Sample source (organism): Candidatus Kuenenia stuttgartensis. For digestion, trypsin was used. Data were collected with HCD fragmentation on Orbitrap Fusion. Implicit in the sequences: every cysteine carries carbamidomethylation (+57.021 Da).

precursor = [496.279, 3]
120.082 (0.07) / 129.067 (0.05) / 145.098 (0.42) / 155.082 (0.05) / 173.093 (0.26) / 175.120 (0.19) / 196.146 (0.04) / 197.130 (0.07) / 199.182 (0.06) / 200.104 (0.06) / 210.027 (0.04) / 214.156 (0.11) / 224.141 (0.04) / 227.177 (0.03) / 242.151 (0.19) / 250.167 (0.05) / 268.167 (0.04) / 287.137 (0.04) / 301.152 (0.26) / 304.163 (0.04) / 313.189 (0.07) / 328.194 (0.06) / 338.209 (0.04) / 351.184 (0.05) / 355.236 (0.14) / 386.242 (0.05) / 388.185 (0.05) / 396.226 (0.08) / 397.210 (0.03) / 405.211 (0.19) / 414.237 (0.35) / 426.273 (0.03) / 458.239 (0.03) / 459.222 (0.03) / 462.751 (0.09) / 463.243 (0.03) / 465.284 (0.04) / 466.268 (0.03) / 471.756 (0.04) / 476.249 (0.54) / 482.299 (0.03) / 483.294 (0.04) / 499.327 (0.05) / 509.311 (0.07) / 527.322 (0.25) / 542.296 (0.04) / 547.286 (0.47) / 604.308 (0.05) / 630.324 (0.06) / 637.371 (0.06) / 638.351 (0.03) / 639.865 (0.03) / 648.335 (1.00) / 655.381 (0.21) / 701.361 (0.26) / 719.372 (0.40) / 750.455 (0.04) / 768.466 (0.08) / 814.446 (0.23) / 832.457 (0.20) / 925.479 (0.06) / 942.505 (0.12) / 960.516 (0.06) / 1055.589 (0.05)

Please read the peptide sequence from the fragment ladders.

Precursor at m/z 496.279 and 3+, hence neutral mass 1485.815 Da.

y ladder, read from the C-terminal end, beginning with water plus a proton (19.018):
y1 175.120: +156.102 = R
y2 304.163: +129.043 = E
y3 405.211: +101.048 = T
y4 476.249: +71.038 = A
y5 547.286: +71.037 = A
y6 648.335: +101.049 = T
y7 719.372: +71.037 = A
y8 832.457: +113.085 = L/I
y9 960.516: +128.059 = Q
From the end of the y ladder to the whole peptide (MH+): 526.31 = an unread stretch

Start at 1.007 (a proton) and follow the b series from the N-terminus:
b2 173.093: +172.086 = a gap that may be A + T (this step gives no order)
b3 301.152: +128.059 = Q
b4 414.237: +113.085 = L/I
b5 527.322: +113.085 = L/I
b6 655.381: +128.059 = Q
b7 768.466: +113.085 = L/I

Together the steps give [172.086 Da]QLLQLATAATER, with each open stretch written as its mass. L = Leu or Ile.

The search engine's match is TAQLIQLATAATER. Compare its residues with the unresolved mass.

TA weighs 172.085, for the gap of 172.086.
Whole peptide: calculated 1485.815 Da, measured 1485.815.

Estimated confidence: high
Peak annotations:
  648.335 y6
  476.249 y4
  547.286 y5
  145.098 a2
  719.372 y7
  414.237 b4
  701.361 y7-H2O
  301.152 b3
  173.093 b2
  527.322 b5
  814.446 y8-H2O
  655.381 b6
  832.457 y8
  242.151 internal-QL
  405.211 y3
  175.120 y1
  355.236 internal-QLI
  942.505 y9-H2O
  214.156 internal-QL-CO
  396.226 b4-H2O
  768.466 b7
  509.311 b5-H2O
  313.189 internal-AQL
  199.182 internal-LI-CO
  960.516 y9
  630.324 y6-H2O
  200.104 internal-AQ
  637.371 b6-H2O
  386.242 a4
  499.327 a5
  1055.589 y10-H2O
  388.185 y3-NH3
  351.184 y7-H2O++
  155.082 b2-H2O
  304.163 y2
  471.756 y9-H2O++
  287.137 y2-NH3
  750.455 b7-H2O
  483.294 internal-QLIQ
  397.210 b4-NH3
  458.239 y4-H2O
  638.351 b6-NH3
  227.177 internal-LI
  459.222 y4-NH3
  426.273 internal-AQLI